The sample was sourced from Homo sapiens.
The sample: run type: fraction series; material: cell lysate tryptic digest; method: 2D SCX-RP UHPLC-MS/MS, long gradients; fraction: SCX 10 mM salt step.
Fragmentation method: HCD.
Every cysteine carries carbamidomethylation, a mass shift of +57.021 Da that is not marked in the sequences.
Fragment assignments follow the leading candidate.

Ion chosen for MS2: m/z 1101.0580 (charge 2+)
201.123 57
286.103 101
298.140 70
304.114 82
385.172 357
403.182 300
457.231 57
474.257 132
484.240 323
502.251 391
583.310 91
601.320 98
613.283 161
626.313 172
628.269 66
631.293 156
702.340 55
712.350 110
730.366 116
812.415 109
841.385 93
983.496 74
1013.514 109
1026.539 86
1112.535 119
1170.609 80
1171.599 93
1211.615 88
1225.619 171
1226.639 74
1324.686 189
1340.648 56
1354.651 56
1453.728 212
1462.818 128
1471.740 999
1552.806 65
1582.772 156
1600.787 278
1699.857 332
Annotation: y13 (1471.740) | b5 (502.251) | b4-H2O (385.172) | y15 (1699.857) | b5-H2O (484.240) | b4 (403.182) | y14 (1600.787) | y13-H2O (1453.728) | y5 (626.313) | y14-H2O (1582.772) | a5 (474.257) | b7 (730.366) | b7-H2O (712.350) | y7 (812.415) | internal-SDT-H2O (286.103) | b6 (601.320) | b6-H2O (583.310) | y9 (1026.539) | internal-SDT (304.114) | internal-TV (201.123)
Matches:
1) VSDTVVEPYNATLSVHQ(deam)LVE (prob. 90%)
PTMs: deamidation on Q17
Mass error: +5.2 ppm
Cleavages seen: 7 of 19
Residues the ladder does not order: V1-T4, P8-A11, T12-L13, S14-V15, H16-E20